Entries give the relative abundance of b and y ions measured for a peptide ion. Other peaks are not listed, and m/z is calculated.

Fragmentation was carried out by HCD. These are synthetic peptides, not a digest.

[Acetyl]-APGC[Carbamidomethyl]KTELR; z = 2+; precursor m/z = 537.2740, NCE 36
175.119[7.0] <y1>
211.108[1.0] <b2>
288.203[18.0] <y2>
403.713[9.0] <y6 2+>
417.246[3.0] <y3>
432.224[13.0] <y7 2+>
480.750[100.0] <y8 2+>
518.293[16.0] <y4>
646.388[12.0] <y5>
806.419[8.0] <y6>
863.440[22.0] <y7>
960.493[4.0] <y8>

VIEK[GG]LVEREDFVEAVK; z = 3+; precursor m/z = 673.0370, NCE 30
147.113[9.0] <y1>
213.160[16.0] <b2>
246.181[5.0] <y2>
317.218[5.0] <y3>
342.202[2.0] <b3>
446.261[3.0] <y4>
545.329[2.0] <y5>
546.788[5.0] <y9 2+>
584.340[2.0] <b4>
611.309[7.0] <y10 2+>
660.843[13.0] <y11 2+>
663.357[2.0] <b10 2+>
692.398[4.0] <y6>
697.424[2.0] <b5>
717.385[19.0] <y12 2+>
736.891[3.0] <b11 2+>
786.425[1.0] <b12 2+>
807.425[2.0] <y7>
838.454[22.0] <y13 2+>
850.946[2.0] <b13 2+>
886.465[3.0] <b14 2+>
902.976[100.0] <y14 2+>
936.467[1.0] <y8>
959.518[21.0] <y15 2+>

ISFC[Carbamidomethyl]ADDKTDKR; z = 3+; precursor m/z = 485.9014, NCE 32
175.119[17.0] <y1>
201.123[16.0] <b2>
303.214[91.0] <y2>
324.195[3.0] <y5 2+>
381.709[8.0] <y6 2+>
418.241[3.0] <y3>
439.222[3.0] <y7 2+>
474.741[12.0] <y8 2+>
519.289[10.0] <y4>
554.756[51.0] <y9 2+>
628.290[48.0] <y10 2+>
647.383[12.0] <y5>
671.806[100.0] <y11 2+>
762.410[11.0] <y6>
877.437[14.0] <y7>
948.474[21.0] <y8>
1108.505[11.0] <y9>

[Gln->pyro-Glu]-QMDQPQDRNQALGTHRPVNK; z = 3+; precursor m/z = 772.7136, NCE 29
147.113[8.0] <y1>
243.080[8.0] <b2>
261.156[8.0] <y2>
358.107[25.0] <b3>
375.722[8.0] <y6 2+>
426.246[5.0] <y7 2+>
454.757[12.0] <y8 2+>
457.277[11.0] <y4>
486.165[20.0] <b4>
511.299[12.0] <y9 2+>
546.817[5.0] <y10 2+>
548.727[5.0] <b9 2+>
612.757[25.0] <b10 2+>
613.378[8.0] <y5>
745.919[21.0] <y13 2+>
750.437[14.0] <y6>
803.432[11.0] <y14 2+>
851.485[8.0] <y7>
867.461[9.0] <y15 2+>
908.506[50.0] <y8>
915.988[100.0] <y16 2+>
930.432[9.0] <b16 2+>
982.405[3.0] <b8>
1021.590[20.0] <y9>
1028.493[5.0] <b18 2+>
1037.531[2.0] <y18 2+>
1085.514[10.0] <b19 2+>
1092.627[8.0] <y10>
1096.448[6.0] <b9>
1224.506[4.0] <b10>
1295.543[13.0] <b11>
1408.627[3.0] <b12>
1465.649[2.0] <b13>

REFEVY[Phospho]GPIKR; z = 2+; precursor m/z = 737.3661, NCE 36
175.119[100.0] <y1>
286.151[16.0] <b2>
303.214[19.0] <y2>
433.219[8.0] <b3>
513.351[7.0] <y4>
562.262[24.0] <b4>
570.372[8.0] <y5>
661.330[8.0] <b5>
813.402[7.0] <y6>
904.360[6.0] <b6>
912.470[14.0] <y7>
961.382[13.0] <b7>
1041.513[2.0] <y8>
1171.518[12.0] <b9>
1188.581[17.0] <y9>
1299.613[22.0] <b10>
1317.624[3.0] <y10>

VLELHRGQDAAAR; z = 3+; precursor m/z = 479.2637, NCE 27
175.119[2.0] <y1>
213.160[13.0] <b2>
342.202[5.0] <b3>
388.230[6.0] <y4>
422.723[6.0] <y8 2+>
491.252[21.0] <y9 2+>
503.257[2.0] <y5>
524.780[2.0] <b9 2+>
547.794[27.0] <y10 2+>
612.316[100.0] <y11 2+>
668.858[31.0] <y12 2+>
688.337[2.0] <y7>

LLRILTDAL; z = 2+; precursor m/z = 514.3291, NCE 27
132.102[45.0] <y1>
203.139[24.0] <y2>
227.175[7.0] <b2>
318.166[3.0] <y3>
383.277[8.0] <b3>
413.263[22.0] <b7 2+>
419.214[4.0] <y4>
448.782[11.0] <b8 2+>
496.361[5.0] <b4>
609.445[31.0] <b5>
710.492[13.0] <b6>
801.483[9.0] <y7>
825.519[94.0] <b7>
896.556[100.0] <b8>
914.567[4.0] <y8>

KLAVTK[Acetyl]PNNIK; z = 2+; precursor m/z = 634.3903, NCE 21
147.113[23.6] <y1>
242.186[30.3] <b2>
313.223[16.9] <b3>
412.292[38.2] <b4>
504.795[14.6] <b9 2+>
513.340[9.0] <b5>
561.338[28.1] <b10 2+>
585.336[64.0] <y5>
683.445[46.1] <b6>
755.441[29.2] <y6>
856.489[77.5] <y7>
955.557[41.6] <y8>
1008.584[15.7] <b9>
1026.594[100.0] <y9>
1121.668[29.2] <b10>